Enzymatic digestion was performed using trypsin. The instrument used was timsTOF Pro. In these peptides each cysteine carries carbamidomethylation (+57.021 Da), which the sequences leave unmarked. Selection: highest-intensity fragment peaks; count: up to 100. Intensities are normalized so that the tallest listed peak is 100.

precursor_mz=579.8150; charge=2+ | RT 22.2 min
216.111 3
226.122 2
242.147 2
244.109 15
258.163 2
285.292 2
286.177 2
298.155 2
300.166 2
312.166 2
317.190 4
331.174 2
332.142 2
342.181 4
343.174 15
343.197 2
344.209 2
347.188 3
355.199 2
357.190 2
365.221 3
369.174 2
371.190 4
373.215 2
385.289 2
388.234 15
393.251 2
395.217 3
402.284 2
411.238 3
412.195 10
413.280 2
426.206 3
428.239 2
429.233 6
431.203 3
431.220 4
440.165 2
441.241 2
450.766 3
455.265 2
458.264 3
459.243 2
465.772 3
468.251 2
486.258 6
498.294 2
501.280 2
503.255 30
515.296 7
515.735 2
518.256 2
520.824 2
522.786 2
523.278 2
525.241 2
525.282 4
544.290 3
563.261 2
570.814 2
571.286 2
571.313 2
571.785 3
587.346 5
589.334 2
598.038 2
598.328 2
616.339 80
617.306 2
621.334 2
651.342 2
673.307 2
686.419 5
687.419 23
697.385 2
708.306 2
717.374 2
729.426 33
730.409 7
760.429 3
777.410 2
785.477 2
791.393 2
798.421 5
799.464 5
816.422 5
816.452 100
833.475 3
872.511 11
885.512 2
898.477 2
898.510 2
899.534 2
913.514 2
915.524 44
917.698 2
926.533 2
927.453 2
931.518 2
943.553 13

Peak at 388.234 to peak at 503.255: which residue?
Spacing 115.021 -> aspartate (D), residue mass 115.027.

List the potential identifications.
GWVSLLDAAAR, very high

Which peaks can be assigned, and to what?
317.19 is y3, 388.23 is y4, 503.26 is y5, 616.34 is y6, 729.43 is y7, 365.22 is y7++, 816.45 is y8, 915.52 is y9, 458.26 is y9++, 244.11 is b2, 343.17 is b3, 300.17 is y3-NH3, 598.33 is y6-H2O, 898.51 is y9-NH3, 412.20 is b4-H2O, 525.28 is b5-H2O, 216.11 is a2, 570.81 is parent-H2O++, 371.19 is internal LDAA, 429.23 is internal SLLD, 571.31 is parent-H2O++ isotope
Further peaks fit a co-eluting peptide: TIASVVVEALR, 2+, precursor 579.34. Ions: 286.18 is b3, 587.35 is y5, 686.42 is y6, 872.51 is y8, 943.55 is y9